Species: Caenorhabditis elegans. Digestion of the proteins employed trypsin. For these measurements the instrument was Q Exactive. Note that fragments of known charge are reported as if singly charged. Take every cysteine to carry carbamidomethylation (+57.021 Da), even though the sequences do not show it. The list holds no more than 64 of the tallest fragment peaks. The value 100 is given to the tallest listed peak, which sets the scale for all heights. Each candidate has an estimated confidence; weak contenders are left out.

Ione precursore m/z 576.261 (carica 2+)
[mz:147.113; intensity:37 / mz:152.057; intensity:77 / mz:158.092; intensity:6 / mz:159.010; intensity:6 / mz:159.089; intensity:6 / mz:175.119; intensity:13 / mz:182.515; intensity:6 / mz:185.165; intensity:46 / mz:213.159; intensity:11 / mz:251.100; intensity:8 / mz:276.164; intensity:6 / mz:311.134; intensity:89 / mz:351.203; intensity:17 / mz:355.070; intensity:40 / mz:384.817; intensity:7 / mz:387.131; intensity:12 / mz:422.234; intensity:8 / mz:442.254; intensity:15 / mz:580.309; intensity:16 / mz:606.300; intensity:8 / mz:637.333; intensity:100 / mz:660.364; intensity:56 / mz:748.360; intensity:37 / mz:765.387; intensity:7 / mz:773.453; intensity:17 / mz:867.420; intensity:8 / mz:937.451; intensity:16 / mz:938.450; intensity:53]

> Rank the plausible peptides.
[-17.0265]-QSGMQGGTAGFK - very high

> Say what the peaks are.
{"147.11": "y1 +K", "351.20": "y3 +GF", "422.23": "y4 +A", "580.31": "y6 +GT", "637.33": "y7 +G", "765.39": "y8 +Q", "387.13": "b4", "748.36": "y8-NH3"}

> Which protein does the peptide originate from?
Vang-like protein (vang-1, H2KY90), residues 300 to 311.

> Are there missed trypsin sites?
Missed sites: 0.